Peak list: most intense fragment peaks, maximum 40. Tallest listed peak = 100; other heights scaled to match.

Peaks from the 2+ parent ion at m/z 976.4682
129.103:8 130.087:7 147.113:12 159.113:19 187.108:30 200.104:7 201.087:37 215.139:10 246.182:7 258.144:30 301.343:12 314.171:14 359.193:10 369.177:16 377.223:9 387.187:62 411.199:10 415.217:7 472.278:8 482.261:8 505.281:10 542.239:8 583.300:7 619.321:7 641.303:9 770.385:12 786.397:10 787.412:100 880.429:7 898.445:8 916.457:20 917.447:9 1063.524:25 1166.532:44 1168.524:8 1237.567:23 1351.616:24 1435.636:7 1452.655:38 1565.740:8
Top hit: SVAEITNACFEPANQMVK - very strong
Elemental formula: C83H134N22O28S2 | Theoretical neutral mass: 1950.9179 Da | Error: +2.0 ppm | Intensity explained: 93% | Cleavages seen: 15 of 17 | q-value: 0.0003 | Observed mass: 1950.922 Da | Residues whose order the peaks leave open: S1-V2, P12-A13
Peak identities: [(129.10, "y1-H2O"), (130.09, "y1-NH3"), (147.11, "y1"), (159.11, "a2"), (187.11, "b2"), (201.09, "AE internal"), (215.14, "IT internal"), (246.18, "y2"), (258.14, "b3"), (314.17, "AEI internal"), (359.19, "a4"), (369.18, "b4-H2O"), (377.22, "y3"), (387.19, "b4"), (411.20, "PANQ internal"), (415.22, "AEIT internal"), (482.26, "b5-H2O"), (505.28, "y4"), (542.24, "PANQM internal"), (583.30, "b6-H2O"), (619.32, "y5"), (641.30, "PANQMV internal"), (770.39, "y7-NH3"), (786.40, "b8"), (787.41, "y7"), (898.45, "y8-H2O"), (916.46, "y8"), (1063.52, "y9"), (1166.53, "y10"), (1237.57, "y11"), (1351.62, "y12"), (1435.64, "y13-NH3"), (1452.66, "y13"), (1565.74, "y14")]

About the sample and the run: Species sampled: Mus musculus. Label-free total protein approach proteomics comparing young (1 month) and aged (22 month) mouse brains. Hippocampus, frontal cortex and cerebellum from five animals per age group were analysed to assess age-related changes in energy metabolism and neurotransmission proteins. Sample conditions: strain: C57BL/10J; extract: SDS lysate, MED FASP LysC and trypsin digest. Digested with trypsin. Spectra were acquired by HCD fragmentation; the instrument was Q Exactive HF.